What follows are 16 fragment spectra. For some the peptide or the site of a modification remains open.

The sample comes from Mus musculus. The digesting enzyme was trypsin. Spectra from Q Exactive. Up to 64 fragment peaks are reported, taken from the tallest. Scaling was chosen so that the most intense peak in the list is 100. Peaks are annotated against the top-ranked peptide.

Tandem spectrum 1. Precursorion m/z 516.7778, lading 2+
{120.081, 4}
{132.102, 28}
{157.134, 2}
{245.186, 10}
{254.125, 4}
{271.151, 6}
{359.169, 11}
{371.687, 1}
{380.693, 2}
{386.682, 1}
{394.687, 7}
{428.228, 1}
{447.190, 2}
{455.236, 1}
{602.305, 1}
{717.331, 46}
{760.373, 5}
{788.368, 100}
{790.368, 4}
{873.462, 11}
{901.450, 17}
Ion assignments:
- b(7), 788.368
- b(6), 717.331
- y(1), 132.102
- b(8), 901.450
- b(6)^2+, 359.169
- a(8), 873.462
- y(2), 245.186
- b(7)^2+, 394.687
- b(2), 271.151
- a(7), 760.373
- immonium F, 120.081
- b(2)-NH3, 254.125
- internal-PSFD, 447.190
- b(4), 455.236
- b(5), 602.305
Peptide matches: {"NRPSFDAIL": 0.99}

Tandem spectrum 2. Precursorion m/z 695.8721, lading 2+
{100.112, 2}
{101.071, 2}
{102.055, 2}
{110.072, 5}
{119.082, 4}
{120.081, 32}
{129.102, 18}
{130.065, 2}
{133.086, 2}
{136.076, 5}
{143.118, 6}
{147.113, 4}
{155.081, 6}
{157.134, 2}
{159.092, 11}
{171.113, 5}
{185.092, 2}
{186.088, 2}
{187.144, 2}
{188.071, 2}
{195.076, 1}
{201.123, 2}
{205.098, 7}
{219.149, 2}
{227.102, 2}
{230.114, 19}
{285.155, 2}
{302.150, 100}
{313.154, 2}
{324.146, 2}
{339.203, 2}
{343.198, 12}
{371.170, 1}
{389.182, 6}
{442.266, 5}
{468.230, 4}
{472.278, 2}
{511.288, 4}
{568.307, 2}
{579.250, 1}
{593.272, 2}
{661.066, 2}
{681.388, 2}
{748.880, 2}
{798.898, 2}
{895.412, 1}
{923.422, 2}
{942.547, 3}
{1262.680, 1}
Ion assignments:
- y(2), 302.150
- immonium F, 120.081
- b(2), 230.114
- b(3), 343.198
- immonium W, 159.092
- y(1), 205.098
- internal-GI-CO, 143.118
- y(3), 389.182
- internal-GI, 171.113
- b(4), 442.266
- b(5)-H2O, 511.288
- immonium Q, 101.071
- internal-SP, 185.092
- y(5), 593.272
- y(3)-H2O, 371.170
Peptide matches: {"TQLVSVGIFGSPW": 0.99}

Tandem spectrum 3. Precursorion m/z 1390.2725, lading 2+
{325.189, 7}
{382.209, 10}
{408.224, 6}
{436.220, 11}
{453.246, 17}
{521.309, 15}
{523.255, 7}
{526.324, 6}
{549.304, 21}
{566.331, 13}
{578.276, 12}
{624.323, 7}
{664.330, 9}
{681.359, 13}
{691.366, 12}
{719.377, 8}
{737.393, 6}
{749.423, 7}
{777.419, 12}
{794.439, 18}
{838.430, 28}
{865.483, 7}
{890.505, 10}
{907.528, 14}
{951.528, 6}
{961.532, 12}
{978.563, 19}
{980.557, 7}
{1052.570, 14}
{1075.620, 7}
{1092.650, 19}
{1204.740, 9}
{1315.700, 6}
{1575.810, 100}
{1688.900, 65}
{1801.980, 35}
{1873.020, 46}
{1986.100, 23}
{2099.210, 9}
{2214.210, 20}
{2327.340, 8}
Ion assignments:
- y(7), 838.430
- b(6)-NH3, 549.304
- b(10), 978.563
- b(8), 794.439
- b(5), 453.246
- b(9), 907.528
- y(9), 1052.570
- b(6), 566.331
- b(7), 681.359
- y(5), 578.276
- y(6), 691.366
- b(8)-NH3, 777.419
- b(10)-NH3, 961.532
- b(5)-NH3, 436.220
- b(4), 382.209
- b(9)-NH3, 890.505
- b(7)-NH3, 664.330
- b(12), 1204.740
- internal-PLN, 325.189
- internal-PYYV, 523.255
- internal-PYYVTI, 737.393
- y(8), 951.528
Peptide matches: {"GPLNAIDLLAILPYYVTIFLTESNK isolated at M+1": 0.90, "GPLNAIDLLAILPYYVTIFLTESN[Deamidated]K": 0.10}
The extra dalton could be deamidation or an isotope peak.

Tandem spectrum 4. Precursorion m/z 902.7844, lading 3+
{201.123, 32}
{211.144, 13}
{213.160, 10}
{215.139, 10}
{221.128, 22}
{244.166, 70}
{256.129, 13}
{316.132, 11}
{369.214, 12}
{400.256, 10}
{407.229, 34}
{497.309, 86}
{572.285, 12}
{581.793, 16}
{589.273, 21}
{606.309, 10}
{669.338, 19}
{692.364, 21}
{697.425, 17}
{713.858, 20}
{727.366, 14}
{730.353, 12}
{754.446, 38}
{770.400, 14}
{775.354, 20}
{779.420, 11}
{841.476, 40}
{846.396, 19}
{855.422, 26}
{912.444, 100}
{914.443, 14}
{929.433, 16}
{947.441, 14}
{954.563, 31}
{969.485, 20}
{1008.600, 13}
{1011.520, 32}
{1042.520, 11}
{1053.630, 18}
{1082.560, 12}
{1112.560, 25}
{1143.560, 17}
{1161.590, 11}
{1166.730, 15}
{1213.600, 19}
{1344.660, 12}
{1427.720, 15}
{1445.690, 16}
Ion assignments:
- y(8), 912.444
- y(2), 244.166
- y(3), 407.229
- b(2), 201.123
- y(9), 1011.520
- y(7), 855.422
- y(10), 1112.560
- internal-PASFW, 589.273
- y(6), 692.364
- internal-PASFWW, 775.354
- y(11), 1213.600
- y(13), 1445.690
- internal-PAS, 256.129
- b(4), 369.214
- y(12), 1344.660
Peptide matches: {"SIPASFWWATITMTTVGYGDIYPK isolated at M+1": 0.99}

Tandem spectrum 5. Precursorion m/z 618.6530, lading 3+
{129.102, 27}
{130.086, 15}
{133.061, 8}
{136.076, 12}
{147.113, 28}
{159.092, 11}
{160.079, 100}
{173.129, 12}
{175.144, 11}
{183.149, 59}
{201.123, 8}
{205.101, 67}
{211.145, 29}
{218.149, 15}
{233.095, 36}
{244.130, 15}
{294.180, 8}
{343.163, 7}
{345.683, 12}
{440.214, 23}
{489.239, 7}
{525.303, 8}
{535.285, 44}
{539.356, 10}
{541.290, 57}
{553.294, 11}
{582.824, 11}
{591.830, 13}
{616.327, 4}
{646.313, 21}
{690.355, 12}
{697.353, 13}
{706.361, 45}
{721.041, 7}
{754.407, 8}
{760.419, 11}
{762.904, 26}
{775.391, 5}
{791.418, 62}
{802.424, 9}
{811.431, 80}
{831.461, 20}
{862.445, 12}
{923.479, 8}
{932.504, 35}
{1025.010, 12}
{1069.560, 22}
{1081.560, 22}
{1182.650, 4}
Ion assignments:
- y(15)^2+, 811.431
- a(2), 205.101
- internal-PI-CO, 183.149
- y(15)^3+, 541.290
- y(13)^2+, 706.361
- y(10)^2+, 535.285
- b(2), 233.095
- y(9), 932.504
- internal-PI, 211.145
- y(1), 147.113
- y(1)-H2O, 129.102
- y(14)^2+, 762.904
- internal-PIND, 440.214
- y(10), 1069.560
- y(8), 831.461
- y(1)-NH3, 130.086
- y(2), 218.149
- y(11)^2+, 591.830
- y(13)-H2O^2+, 697.353
- internal-PINDLH, 690.355
- internal-PINDL, 553.294
- y(11)-H2O^2+, 582.824
- y(7), 760.419
- y(15)-H2O^2+, 802.424
- y(2)-NH3, 201.123
- internal-IND, 343.163
- y(11), 1182.650
Peptide matches: {"MTPINDLHTADSLNLAK": 0.99}

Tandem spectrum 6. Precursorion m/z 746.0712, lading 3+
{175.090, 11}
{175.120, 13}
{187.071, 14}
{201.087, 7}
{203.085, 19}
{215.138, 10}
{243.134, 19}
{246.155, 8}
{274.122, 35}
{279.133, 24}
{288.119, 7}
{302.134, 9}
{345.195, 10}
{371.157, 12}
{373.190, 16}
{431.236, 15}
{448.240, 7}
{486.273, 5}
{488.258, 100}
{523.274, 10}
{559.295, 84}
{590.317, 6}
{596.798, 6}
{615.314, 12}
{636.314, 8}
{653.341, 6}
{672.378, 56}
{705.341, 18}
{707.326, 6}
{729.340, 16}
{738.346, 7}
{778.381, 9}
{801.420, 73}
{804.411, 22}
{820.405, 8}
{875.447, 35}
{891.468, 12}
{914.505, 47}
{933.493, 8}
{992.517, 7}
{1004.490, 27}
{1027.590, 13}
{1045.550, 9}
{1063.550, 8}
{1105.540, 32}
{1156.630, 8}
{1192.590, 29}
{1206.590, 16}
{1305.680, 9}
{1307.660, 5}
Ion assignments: -
Peptide matches: unidentified

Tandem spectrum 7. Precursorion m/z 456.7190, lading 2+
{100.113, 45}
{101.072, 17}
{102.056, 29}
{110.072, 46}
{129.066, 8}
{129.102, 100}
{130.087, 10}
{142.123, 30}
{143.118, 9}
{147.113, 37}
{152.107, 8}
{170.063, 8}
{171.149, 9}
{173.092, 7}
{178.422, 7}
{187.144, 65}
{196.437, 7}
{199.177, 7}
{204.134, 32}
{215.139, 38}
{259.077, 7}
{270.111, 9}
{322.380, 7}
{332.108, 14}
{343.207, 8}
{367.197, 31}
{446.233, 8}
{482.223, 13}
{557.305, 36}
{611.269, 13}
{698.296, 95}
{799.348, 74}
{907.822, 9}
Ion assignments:
- y(1)-H2O, 129.102
- y(6), 698.296
- y(7), 799.348
- a(2), 187.144
- b(2), 215.139
- y(1), 147.113
- y(2), 204.134
- y(3), 367.197
- immonium E, 102.056
- internal-SED, 332.108
- y(4), 482.223
- y(5), 611.269
- y(1)-NH3, 130.087
Peptide matches: {"LTSEDYGK": 0.99}

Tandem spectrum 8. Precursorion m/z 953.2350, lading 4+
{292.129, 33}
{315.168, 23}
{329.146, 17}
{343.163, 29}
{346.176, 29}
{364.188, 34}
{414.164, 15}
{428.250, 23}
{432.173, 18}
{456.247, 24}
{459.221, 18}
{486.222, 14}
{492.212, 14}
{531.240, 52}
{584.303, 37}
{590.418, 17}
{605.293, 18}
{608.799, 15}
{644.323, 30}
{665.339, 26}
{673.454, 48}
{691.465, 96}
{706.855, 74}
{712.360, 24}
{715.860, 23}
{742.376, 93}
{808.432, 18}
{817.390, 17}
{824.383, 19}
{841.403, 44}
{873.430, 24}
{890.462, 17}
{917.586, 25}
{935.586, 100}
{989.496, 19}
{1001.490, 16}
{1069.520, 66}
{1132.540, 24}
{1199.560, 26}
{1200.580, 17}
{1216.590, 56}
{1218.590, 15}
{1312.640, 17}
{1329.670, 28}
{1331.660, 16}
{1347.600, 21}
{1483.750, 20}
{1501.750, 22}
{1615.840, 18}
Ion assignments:
- b(9), 1069.520
- b(10), 1216.590
- b(7), 841.403
- b(5), 584.303
- b(3), 343.163
- b(11), 1329.670
- b(10)-NH3, 1199.560
- b(4), 456.247
- b(6), 712.360
- a(3), 315.168
- a(4), 428.250
- b(13), 1501.750
- b(13)-H2O, 1483.750
- b(7)-NH3, 824.383
- internal-SETN, 432.173
- internal-QAE, 329.146
- b(11)-NH3, 1312.640
- internal-QEID, 486.222
- internal-YQAE, 492.212
Peptide matches: {"LDNLQQEIDFLTALYQAELSQMQTQISETNVIL": 0.90}

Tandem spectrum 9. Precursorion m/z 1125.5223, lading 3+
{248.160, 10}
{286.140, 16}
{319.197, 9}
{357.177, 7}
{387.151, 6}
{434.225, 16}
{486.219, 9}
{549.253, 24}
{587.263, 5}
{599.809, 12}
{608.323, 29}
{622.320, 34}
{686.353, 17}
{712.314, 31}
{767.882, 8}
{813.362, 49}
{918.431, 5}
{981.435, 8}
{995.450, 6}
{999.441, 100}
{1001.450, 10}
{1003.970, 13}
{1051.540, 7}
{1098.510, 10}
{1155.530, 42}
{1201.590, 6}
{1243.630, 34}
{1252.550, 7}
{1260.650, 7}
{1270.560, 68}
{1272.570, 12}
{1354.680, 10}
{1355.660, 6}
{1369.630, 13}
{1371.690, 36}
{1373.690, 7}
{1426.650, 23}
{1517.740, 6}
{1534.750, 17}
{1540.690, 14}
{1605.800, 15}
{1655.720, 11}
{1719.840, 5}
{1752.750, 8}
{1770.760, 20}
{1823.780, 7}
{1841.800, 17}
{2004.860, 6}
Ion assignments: -
Peptide matches: unassigned

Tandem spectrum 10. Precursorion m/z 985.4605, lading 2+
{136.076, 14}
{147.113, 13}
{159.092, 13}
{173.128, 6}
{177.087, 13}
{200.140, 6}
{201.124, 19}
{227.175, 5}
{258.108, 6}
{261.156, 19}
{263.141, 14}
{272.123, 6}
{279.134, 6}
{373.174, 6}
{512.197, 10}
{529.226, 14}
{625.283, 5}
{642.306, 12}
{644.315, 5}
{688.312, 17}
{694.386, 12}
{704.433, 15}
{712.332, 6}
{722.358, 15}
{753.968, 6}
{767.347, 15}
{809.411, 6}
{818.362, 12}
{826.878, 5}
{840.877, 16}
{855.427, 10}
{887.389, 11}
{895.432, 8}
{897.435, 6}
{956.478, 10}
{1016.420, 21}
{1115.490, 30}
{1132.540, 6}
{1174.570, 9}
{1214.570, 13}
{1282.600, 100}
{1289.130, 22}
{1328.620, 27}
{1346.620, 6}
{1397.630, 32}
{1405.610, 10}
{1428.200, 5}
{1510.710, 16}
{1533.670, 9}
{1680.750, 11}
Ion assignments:
- y(11), 1282.600
- y(12), 1397.630
- b(7), 688.312
- y(13), 1510.710
- b(8)-H2O, 767.347
- y(6), 694.386
- y(8), 956.478
- b(3), 272.123
- b(4), 373.174
- y(7), 809.411
Peptide matches: {"VGDTSLDPNDFDFTVTGR[Methyl]": 0.30, "VGDTSLDPNDFD[Methyl]FTVTGR": 0.05, "other": 0.65}
The site of the modification is ambiguous.

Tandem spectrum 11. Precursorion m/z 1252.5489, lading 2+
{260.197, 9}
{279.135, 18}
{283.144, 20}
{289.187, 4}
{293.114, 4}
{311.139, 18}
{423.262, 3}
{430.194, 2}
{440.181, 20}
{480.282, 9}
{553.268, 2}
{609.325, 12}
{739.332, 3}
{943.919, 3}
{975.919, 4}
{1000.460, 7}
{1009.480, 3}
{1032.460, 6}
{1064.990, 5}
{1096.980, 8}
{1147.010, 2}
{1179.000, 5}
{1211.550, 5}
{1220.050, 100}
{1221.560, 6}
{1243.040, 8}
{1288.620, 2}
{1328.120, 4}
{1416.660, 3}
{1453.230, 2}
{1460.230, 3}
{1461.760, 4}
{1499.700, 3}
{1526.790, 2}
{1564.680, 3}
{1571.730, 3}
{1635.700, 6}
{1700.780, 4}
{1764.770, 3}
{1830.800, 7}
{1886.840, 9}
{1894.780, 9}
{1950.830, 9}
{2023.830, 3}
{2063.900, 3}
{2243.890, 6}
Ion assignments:
- a(2), 283.144
- b(3), 440.181
- b(2), 311.139
- y(5), 609.325
- y(2), 260.197
- y(4), 480.282
- precursor-NH3^2+, 1243.040
- y(3), 423.262
- b(6), 739.332
- y(11), 1416.660
- b(4), 553.268
Peptide matches: {"FYELGEEAM[Oxidation]EMFREDEGYIK isolated at M+2": 0.90, "FYELGEEAMEM[Oxidation]FREDEGYIK isolated at M+2": 0.10}
The site of the modification is ambiguous.

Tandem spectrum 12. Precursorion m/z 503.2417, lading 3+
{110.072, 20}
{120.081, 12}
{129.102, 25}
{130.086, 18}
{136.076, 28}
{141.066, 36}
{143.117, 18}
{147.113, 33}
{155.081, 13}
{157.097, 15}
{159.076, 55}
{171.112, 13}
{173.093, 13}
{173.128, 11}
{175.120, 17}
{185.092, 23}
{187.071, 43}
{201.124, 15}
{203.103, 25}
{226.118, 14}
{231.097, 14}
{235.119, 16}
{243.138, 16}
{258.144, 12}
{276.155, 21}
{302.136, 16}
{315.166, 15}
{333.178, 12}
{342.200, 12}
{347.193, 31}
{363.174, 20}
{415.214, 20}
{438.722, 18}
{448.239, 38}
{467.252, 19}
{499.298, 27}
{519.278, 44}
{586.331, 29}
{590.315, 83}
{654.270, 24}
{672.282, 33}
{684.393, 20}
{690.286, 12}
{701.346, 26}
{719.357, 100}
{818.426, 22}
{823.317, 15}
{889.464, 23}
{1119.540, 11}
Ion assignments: -
Peptide matches: unknown

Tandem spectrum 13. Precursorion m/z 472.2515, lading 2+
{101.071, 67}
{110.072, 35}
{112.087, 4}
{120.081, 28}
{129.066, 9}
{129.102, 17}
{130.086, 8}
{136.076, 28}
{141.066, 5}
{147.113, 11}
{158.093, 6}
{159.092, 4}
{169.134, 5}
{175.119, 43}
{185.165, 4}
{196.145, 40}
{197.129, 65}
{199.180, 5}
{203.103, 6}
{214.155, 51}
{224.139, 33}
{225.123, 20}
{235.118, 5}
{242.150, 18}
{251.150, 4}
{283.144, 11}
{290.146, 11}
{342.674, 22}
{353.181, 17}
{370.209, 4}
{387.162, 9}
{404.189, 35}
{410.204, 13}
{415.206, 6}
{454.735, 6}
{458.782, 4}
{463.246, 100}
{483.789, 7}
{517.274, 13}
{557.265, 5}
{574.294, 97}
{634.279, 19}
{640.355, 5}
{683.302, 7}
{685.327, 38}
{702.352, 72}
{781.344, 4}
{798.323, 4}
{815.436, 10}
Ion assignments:
- precursor-H2O^2+, 463.246
- y(5), 574.294
- y(6), 702.352
- a(1), 101.071
- a(2), 214.155
- y(1), 175.119
- y(6)-NH3, 685.327
- y(3), 404.189
- b(2)-H2O, 224.139
- y(6)-H2O^2+, 342.674
- b(2)-NH3, 225.123
- b(2), 242.150
- b(3)-NH3, 353.181
- b(4)-NH3, 410.204
- y(4), 517.274
- y(2), 290.146
- y(7), 815.436
- y(3)-NH3, 387.162
- y(1)-NH3, 158.093
- y(5)-NH3, 557.265
- immonium R-NH3, 112.087
- b(3), 370.209
Peptide matches: {"QLQGLNDR": 0.99}

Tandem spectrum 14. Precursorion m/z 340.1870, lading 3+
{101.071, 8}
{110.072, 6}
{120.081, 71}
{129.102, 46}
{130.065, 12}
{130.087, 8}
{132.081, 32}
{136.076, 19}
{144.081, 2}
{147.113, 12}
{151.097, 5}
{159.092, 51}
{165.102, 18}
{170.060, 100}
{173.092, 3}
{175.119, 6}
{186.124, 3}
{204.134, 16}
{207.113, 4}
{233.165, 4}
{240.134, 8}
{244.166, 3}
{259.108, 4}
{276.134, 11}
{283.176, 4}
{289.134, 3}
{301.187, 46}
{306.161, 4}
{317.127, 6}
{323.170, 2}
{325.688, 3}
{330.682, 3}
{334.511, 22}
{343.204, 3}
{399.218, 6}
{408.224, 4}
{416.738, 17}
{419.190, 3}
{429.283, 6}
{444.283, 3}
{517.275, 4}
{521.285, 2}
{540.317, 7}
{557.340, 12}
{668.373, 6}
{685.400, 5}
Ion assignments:
- immonium F, 120.081
- immonium W, 159.092
- y(1)-H2O, 129.102
- y(3), 301.187
- precursor-NH3^3+, 334.511
- y(7)^2+, 416.738
- y(2), 204.134
- y(1), 147.113
- y(5), 557.340
- internal-FQ, 276.134
- immonium Q, 101.071
- y(1)-NH3, 130.087
- y(5)-NH3, 540.317
- y(4), 429.283
- y(6)-NH3, 668.373
- y(3)^2+, 151.097
- y(6), 685.400
- y(3)-H2O, 283.176
- a(2), 306.161
- y(7)-NH3^2+, 408.224
- y(2)-H2O, 186.124
- y(6)^2+, 343.204
Peptide matches: {"WFQQKPGK": 0.99}

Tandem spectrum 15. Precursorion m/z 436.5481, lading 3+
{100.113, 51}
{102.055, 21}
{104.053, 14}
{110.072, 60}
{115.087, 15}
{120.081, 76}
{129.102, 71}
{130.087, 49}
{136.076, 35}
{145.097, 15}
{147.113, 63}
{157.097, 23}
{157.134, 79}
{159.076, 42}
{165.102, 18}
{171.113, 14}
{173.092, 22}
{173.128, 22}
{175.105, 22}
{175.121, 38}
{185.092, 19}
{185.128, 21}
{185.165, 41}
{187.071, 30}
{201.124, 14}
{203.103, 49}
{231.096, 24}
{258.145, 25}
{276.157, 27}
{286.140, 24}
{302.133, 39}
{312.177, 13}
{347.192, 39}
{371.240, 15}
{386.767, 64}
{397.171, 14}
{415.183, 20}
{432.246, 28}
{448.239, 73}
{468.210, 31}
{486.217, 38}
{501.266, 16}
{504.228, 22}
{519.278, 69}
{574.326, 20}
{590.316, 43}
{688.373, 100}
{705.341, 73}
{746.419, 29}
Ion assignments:
- y(4), 448.239
- y(7), 705.341
- y(1)-H2O, 129.102
- y(5), 519.278
- y(1), 147.113
- y(1)-NH3, 130.087
- b(2), 203.103
- y(6), 590.316
- internal-TEA, 302.133
- y(3), 347.192
- b(5)-H2O, 486.217
- y(2), 276.157
- y(2)-H2O, 258.145
- b(3)-H2O, 286.140
- a(2), 175.105
- b(5), 504.228
- immonium E, 102.055
- b(4)-H2O, 415.183
- b(2)-H2O, 185.092
- y(5)-H2O, 501.266
Peptide matches: {"TTTEAVDAATAEK": 0.99}

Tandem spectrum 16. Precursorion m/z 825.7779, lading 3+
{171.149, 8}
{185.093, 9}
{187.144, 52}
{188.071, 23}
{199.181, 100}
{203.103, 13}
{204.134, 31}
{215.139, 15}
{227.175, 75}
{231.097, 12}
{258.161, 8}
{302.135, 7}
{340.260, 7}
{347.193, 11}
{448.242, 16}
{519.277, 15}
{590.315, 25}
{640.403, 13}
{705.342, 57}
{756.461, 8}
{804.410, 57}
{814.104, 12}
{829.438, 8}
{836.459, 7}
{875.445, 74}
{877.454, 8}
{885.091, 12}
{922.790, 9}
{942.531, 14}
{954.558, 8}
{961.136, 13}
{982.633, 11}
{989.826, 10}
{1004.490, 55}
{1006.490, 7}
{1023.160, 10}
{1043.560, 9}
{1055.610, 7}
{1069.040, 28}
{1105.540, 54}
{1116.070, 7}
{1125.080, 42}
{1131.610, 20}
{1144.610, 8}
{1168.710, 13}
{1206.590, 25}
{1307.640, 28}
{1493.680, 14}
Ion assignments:
- a(2), 199.181
- b(2), 227.175
- y(9), 875.445
- y(7), 705.342
- y(8), 804.410
- y(10), 1004.490
- y(11), 1105.540
- internal-TL-CO, 187.144
- y(22)^2+, 1125.080
- y(13), 1307.640
- y(6), 590.315
- y(12), 1206.590
- y(4), 448.242
- internal-TL, 215.139
- y(5), 519.277
- internal-TT, 203.103
- b(6), 640.403
- internal-ET, 231.097
- y(3), 347.193
- b(9), 982.633
- internal-TT-H2O, 185.093
- internal-TEA, 302.135
- b(3), 340.260
- b(16)^2+, 836.459
- y(22)-H2O^2+, 1116.070
Peptide matches: {"LILN[Deamidated]GKTLKGETTTEAVDAATAEK": 0.75, "other": 0.25}